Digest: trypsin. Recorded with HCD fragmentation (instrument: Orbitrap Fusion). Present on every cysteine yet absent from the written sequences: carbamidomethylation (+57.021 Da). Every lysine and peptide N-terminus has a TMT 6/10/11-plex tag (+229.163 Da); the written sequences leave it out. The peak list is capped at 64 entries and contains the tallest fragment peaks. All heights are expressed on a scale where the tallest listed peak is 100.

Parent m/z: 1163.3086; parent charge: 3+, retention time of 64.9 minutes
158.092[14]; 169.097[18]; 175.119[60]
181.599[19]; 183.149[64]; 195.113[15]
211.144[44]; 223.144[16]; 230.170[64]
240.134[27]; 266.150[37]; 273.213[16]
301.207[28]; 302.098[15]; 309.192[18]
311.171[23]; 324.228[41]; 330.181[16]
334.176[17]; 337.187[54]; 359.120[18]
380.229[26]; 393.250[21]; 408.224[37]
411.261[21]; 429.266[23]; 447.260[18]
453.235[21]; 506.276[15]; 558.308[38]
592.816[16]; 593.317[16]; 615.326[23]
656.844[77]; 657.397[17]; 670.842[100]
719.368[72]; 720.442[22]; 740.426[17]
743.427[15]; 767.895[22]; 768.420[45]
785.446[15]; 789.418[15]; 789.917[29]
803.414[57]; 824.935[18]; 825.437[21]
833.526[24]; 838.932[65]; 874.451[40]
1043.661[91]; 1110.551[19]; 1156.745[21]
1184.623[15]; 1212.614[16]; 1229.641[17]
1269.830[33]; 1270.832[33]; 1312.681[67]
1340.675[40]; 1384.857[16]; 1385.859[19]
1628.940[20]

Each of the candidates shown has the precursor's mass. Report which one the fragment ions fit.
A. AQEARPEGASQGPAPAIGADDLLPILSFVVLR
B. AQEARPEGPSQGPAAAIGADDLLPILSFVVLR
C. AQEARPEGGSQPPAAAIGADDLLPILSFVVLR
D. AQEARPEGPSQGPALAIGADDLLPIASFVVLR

C fits best. b and y ions matched to peaks: 14 for A, 17 for B, 20 for C and 10 for D.

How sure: near certain
Annotated peaks: 175.119 -> y1 +R, 720.442 -> y6, 833.526 -> y7 +L, 1043.661 -> y9 +PI, 1156.745 -> y10 +L, 1269.830 -> y11 +L, 1384.857 -> y12 +D, 301.207 -> b1 +A, 429.266 -> b2 +Q, 558.308 -> b3 +E, 785.446 -> b5 +AR, 506.276 -> b7++ +PE, 1212.614 -> b10 +GGS, 1340.675 -> b11 +Q, 670.842 -> b11++, 719.368 -> b12++ +P, 767.895 -> b13++ +P, 803.414 -> b14++ +A, 838.932 -> b15++ +A, 874.451 -> b16++ +A, 158.092 -> y1-NH3, 768.420 -> b5-NH3, 273.213 -> a1, 1184.623 -> a10, 1312.681 -> a11, 169.097 -> internal PA, 183.149 -> internal LP-CO, 195.113 -> internal PP, 211.144 -> internal LP, 240.134 -> internal PAA, 266.150 -> internal PPA, 302.098 -> internal ADD, 311.171 -> internal PAAA, 324.228 -> internal LLP, 334.176 -> internal SFV, 337.187 -> internal PPAA, 359.120 -> internal GADD, 408.224 -> internal PPAAA, 411.261 -> internal PILS, 447.260 -> internal LSFV, 657.397 -> internal PILSFV, 230.170 -> tag ion, 1270.832 -> y11 isotope, 1385.859 -> y12 isotope